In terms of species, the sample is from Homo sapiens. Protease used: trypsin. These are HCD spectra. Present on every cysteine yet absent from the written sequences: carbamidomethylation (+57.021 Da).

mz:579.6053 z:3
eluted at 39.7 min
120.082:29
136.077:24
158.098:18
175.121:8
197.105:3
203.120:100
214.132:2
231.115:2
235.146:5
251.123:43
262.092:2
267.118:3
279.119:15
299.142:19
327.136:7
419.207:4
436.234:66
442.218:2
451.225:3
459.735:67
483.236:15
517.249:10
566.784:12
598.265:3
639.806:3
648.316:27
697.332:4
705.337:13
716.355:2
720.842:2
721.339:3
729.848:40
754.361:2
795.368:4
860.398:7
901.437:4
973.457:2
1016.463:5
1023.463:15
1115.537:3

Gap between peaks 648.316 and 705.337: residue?
The interval measures 57.021 and matches glycine (G), residue mass 57.021.

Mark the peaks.
120.082 -> immonium F, 136.077 -> immonium Y, 175.121 -> y1, 214.132 -> GR internal, 251.123 -> a2, 279.119 -> b2, 299.142 -> YY-CO internal, 327.136 -> YY internal, 419.207 -> y4-NH3, 436.234 -> y4, 451.225 -> y9-NH3^2+, 459.735 -> y9^2+, 517.249 -> y10^2+, 566.784 -> y11^2+, 639.806 -> y12-NH3^2+, 648.316 -> y6, 705.337 -> y7, 720.842 -> y13-H2O^2+, 721.339 -> y13-NH3^2+, 729.848 -> y13^2+, 795.368 -> y14^2+, 901.437 -> y9-NH3, 1016.463 -> y10-NH3, 1115.537 -> y11-NH3

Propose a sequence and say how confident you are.
FMYYVDGRGPDGGFR
Confidence: firm
Close rivals: none found

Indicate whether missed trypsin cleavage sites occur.
Missed cleavage count: 1; located after R8.